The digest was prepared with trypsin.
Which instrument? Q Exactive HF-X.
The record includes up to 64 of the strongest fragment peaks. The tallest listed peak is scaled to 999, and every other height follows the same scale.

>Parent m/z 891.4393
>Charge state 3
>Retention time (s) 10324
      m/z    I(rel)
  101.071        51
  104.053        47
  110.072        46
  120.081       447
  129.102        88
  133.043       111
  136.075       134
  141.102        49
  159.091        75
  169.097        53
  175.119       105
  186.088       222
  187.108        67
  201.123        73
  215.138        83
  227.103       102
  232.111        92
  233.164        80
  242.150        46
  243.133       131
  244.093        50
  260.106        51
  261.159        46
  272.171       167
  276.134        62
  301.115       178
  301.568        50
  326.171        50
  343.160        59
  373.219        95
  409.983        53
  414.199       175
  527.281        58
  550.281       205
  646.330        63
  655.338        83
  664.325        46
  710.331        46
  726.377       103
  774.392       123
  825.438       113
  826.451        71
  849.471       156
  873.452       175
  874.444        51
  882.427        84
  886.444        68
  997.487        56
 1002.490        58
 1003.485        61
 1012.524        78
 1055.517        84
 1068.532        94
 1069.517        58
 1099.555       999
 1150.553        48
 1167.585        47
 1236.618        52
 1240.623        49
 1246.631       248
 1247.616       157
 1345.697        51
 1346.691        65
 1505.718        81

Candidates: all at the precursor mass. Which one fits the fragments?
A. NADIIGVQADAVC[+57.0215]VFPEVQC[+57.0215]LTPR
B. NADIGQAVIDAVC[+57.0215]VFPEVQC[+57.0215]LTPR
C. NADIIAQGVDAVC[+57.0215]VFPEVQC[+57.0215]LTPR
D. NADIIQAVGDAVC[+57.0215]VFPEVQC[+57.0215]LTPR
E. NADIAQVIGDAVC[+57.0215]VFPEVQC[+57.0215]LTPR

D, peptide NADIIQAVGDAVC[+57.0215]VFPEVQC[+57.0215]LTPR.

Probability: 99%
Peak identities: imm Q = 101.071, imm F = 120.081, imm C(cam) = 133.043, y1 = 175.119, b2 = 186.088, internal-LT = 215.138, internal-PE = 227.103, internal-VC[+57.0215]-CO = 232.111, internal-IQ = 242.150, internal-GDA = 244.093, internal-VC[+57.0215] = 260.106, y2 = 272.171, b3 = 301.115, internal-PEV = 326.171, internal-AVGD = 343.160, y3 = 373.219, b4 = 414.199, b5 = 527.281, y9++ = 550.281, y5 = 646.330, b6 = 655.338, b7 = 726.377, y6 = 774.392, b8 = 825.438, y7 = 873.452, b10 = 997.487, y8 = 1002.490, y8 M+1 = 1003.485, b11 = 1068.532, y9 = 1099.555, b12-NH3 = 1150.553, b12 = 1167.585, y10 = 1246.631, y11 = 1345.697, y11 M+1 = 1346.691, y12 = 1505.718